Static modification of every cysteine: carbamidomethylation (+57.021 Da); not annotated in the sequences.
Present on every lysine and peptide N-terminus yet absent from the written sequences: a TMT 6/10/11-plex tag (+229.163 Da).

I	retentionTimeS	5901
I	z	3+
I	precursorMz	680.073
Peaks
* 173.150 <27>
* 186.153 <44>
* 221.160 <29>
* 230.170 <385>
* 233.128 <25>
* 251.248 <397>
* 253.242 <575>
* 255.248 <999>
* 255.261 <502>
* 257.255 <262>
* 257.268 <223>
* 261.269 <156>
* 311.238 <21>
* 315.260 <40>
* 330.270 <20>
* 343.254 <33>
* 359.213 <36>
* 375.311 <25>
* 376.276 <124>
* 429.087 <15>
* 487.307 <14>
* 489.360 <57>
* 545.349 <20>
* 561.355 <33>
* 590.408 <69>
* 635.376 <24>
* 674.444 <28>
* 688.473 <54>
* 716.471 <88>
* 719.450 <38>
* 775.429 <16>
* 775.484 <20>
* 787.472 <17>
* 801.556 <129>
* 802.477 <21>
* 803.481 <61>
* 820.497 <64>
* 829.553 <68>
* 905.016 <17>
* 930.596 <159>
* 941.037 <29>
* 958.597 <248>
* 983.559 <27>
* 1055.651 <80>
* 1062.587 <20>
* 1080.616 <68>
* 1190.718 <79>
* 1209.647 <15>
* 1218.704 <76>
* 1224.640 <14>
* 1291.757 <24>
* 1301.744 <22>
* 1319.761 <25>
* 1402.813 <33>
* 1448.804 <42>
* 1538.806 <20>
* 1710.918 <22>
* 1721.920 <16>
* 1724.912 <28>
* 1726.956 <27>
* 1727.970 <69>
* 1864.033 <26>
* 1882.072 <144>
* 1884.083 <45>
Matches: {"EKLEPYTETLK": "confident, 99%"}
PTMs: only the fixed ones
Formula: C85[13C]12H159N16[15N]3O27
Theoretical neutral mass: 2037.1966 Da
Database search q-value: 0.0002
Organism: Cyprinodon variegatus
Precursor neutral mass: 2037.197 Da
Marked peaks:
mz,ion
230.170,intact tag
958.597,b4
930.596,a4
801.556,a3
376.276,y1
716.471,b2
1055.651,b5
1190.718,a6
1218.704,b6
590.408,y3
829.553,b3
1080.616,y7
820.497,y5
489.360,y2
688.473,a2
1448.804,b8
719.450,y4
359.213,b1
983.559,y6
1319.761,b7
1291.757,a7
1301.744,b7-H2O
775.429,b9++
1209.647,y8

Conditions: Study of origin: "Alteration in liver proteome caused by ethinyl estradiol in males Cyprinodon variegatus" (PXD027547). In terms of species, the sample is from Cyprinodon variegatus. Experimental condition: run type: fraction series; material: liver; sex: male; TMT mix: 5 ethinyl estradiol 100 ng/L pools and 5 solvent control (DMSO) pools; time: 7 days exposure. Enzymatic digestion was performed using trypsin. Instrument | LTQ Orbitrap Elite.